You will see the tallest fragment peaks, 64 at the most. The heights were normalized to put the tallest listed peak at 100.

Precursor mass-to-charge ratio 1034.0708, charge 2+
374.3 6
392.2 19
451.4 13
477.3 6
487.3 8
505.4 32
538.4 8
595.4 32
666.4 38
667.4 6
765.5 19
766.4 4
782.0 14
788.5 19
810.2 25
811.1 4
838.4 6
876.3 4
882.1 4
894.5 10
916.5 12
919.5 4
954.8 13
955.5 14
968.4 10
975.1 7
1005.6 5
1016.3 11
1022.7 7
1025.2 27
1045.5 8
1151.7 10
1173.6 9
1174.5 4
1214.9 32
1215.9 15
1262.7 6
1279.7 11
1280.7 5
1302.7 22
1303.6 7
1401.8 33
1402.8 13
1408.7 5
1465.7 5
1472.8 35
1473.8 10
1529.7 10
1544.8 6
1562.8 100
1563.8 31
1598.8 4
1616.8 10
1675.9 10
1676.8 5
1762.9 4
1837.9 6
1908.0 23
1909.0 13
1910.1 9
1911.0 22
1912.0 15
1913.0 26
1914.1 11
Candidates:
* [TMTpro]-SLPGEQEQEVAGSK[TMTpro] | very high, 99%
Chemical formula: C76[13C]14H149N19[15N]4O31 | Precursor error: +6.3 ppm | Intensity explained: 70% | Cleavages seen: 13 of 13 | From protein: Neurogenic locus notch homolog protein 2 (NOTCH2, Q04721) | Position in protein: 1609-1622 | Species: Homo sapiens | Neutral mass: 2066.127 Da | Order not shown by the fragments: none
Marked peaks: b1+ = 392.2, y1+ = 451.4, a2+ = 477.3, b2-H2O+ = 487.3, b2+ = 505.4, y2+ = 538.4, y3+ = 595.4, y4+ = 666.4, y4+ iso1 = 667.4, y5+ = 765.5, y5+ iso1 = 766.4, y12++ = 782.0, b5+ = 788.5, y13++ = 838.4, y6+ = 894.5, b6+ = 916.5, y7-NH3+ = 1005.6, y7+ = 1022.7, parent-H2O++ = 1025.2, b7+ = 1045.5, y8+ = 1151.7, b8+ = 1173.6, b8+ iso1 = 1174.5, y9-NH3+ = 1262.7, y9+ = 1279.7, y9+ iso1 = 1280.7, b9+ = 1302.7, b9+ iso1 = 1303.6, b10+ = 1401.8, b10+ iso1 = 1402.8, y10+ = 1408.7, y11+ = 1465.7, b11+ = 1472.8, b11+ iso1 = 1473.8, b12+ = 1529.7, y12-H2O+ = 1544.8, y12+ = 1562.8, y12+ iso1 = 1563.8, b13-H2O+ = 1598.8, b13+ = 1616.8, y13+ = 1675.9, y13+ iso1 = 1676.8

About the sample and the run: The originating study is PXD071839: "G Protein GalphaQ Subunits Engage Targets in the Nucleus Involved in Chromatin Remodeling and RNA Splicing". Source organism: Homo sapiens. Sample conditions: strain: HEK293A; material: cells; extract: streptavidin pulldown of biotinylated proteins; multiplexed conditions: Galphaq(Q209L)-TurboID, Galphaq(wild type)-TurboID, TurboID-CaaX control. The digestion used trypsin. Note that the data were acquired on Orbitrap Fusion with CID fragmentation. Fragment m/z values are accurate only to about 0.5.